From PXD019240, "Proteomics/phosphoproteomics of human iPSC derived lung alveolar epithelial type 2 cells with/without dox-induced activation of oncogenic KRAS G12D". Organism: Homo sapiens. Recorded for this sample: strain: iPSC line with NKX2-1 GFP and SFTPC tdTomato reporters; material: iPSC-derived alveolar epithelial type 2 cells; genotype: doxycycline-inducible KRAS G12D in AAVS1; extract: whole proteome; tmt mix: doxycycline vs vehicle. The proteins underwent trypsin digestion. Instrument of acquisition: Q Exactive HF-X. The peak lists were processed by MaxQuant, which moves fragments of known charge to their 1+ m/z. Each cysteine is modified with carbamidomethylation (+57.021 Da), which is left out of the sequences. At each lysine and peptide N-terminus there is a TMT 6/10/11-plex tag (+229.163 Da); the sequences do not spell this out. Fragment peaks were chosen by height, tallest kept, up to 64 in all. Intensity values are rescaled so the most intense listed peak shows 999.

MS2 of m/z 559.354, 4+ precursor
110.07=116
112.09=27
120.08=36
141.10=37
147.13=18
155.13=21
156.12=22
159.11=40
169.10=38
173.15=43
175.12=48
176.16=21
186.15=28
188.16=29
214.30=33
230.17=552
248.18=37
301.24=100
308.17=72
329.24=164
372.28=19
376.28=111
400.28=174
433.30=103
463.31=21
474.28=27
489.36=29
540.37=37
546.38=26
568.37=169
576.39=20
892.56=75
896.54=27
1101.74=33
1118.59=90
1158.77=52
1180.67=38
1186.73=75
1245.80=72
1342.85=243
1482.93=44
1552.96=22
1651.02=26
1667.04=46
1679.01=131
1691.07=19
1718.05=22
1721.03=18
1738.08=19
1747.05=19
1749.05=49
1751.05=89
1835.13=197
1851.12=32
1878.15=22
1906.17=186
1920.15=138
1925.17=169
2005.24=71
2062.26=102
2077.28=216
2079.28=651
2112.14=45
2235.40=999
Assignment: VAPAPARPSGPSKALK (prob. 0.99)
Mods: only the fixed ones
Elemental formula: C93[13C]12H179N24[15N]3O25
Intensity explained: 37%
Bond coverage: 10 of 15
Taxon: Homo sapiens
Residues the ladder does not order: P5-R7, P11-A14
Fragment annotation: imm. R-NH3 (112.09), whole tag (230.17), a1 (301.24), b1 (329.24), a2 (372.28), y1 (376.28), b2 (400.28), y2 (489.36), a4 (540.37), b4 (568.37), b7 (892.56), y6 (1101.74), y7 (1158.77), y8 (1245.80), y9 (1342.85), y11-NH3 (1552.96), y12 (1667.04), y13 (1738.08), y14 (1835.13), y15 (1906.17)